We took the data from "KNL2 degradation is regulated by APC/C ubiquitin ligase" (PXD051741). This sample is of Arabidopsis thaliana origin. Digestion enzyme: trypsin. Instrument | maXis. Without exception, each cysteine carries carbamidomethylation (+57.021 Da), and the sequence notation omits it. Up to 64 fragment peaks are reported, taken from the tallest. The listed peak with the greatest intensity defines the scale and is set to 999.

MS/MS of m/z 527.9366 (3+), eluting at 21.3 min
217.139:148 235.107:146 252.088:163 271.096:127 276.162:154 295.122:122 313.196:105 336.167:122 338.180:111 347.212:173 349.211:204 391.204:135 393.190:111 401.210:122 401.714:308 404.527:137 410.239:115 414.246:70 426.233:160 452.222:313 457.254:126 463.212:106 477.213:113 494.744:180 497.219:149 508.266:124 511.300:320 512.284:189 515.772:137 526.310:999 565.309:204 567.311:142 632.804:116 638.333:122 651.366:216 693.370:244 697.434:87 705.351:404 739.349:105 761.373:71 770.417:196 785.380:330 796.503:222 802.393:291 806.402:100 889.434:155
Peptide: HLSNLQSPSQSVER (fairly high)
Modifications: none
Theoretical neutral mass: 1580.7907 Da
Mass error: -1.7 ppm
Share of listed intensity explained: 27%
Backbone bonds with an ion: 6 of 13
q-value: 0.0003
Measured neutral mass: 1580.788 Da
Order taken from the database: H1-S3, S9-R14
Annotated peaks: 705.351 [y6+], 785.380 [y7-NH3+], 452.222 [b4+], 802.393 [y7+], 693.370 [b6+], 565.309 [b5+], 426.233 [int. LQSP], 889.434 [y8+], 338.180 [b3+], 393.190 [y7-NH3++]